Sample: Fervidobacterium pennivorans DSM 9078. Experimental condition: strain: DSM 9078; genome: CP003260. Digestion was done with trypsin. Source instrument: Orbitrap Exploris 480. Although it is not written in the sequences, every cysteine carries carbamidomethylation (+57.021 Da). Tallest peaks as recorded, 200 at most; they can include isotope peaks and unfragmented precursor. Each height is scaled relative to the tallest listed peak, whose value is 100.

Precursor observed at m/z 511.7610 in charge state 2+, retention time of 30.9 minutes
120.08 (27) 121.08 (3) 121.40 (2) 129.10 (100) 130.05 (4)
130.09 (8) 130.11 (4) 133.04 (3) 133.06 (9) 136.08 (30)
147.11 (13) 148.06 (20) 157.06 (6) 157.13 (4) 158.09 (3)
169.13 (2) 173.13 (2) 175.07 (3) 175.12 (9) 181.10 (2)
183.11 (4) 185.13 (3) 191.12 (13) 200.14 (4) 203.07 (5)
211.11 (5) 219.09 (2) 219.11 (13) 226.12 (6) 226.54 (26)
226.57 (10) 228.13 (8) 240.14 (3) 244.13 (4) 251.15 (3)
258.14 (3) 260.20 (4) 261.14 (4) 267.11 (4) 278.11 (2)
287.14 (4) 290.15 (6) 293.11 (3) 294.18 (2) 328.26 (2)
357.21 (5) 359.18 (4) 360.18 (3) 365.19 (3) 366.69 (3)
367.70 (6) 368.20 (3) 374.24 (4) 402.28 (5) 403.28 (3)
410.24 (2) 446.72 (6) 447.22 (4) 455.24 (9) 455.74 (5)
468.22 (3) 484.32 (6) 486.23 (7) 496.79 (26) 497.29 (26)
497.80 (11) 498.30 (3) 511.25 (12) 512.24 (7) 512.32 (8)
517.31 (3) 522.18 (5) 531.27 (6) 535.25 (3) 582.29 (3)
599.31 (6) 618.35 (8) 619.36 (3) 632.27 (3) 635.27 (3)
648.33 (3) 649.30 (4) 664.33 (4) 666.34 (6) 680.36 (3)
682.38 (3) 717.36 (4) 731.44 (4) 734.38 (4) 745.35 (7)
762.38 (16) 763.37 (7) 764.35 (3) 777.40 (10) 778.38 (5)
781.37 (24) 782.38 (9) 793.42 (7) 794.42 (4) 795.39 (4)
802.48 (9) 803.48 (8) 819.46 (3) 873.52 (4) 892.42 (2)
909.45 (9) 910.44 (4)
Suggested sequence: INDKQYLE 95%
Theoretical neutral mass: 1021.5080 Da
Precursor mass error: -0.6 ppm
Intensity explained: 16%
Cleavages seen: 5 of 7
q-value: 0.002
Observed mass: 1021.507 Da
Termini: one end was not made by the enzyme
Order not shown by the fragments: I1-N2, K4-Q5
Fragment matches: y1 = 148.06; y2 = 261.14; y5 = 680.36; y6 = 795.39; b2 = 228.13; b5 = 599.31; b6 = 762.38; y1-H2O = 130.05; b2-NH3 = 211.11; b5-NH3 = 582.29; b6-NH3 = 745.35; a2 = 200.14; a6 = 734.38; immonium Y = 136.08; b6 13C = 763.37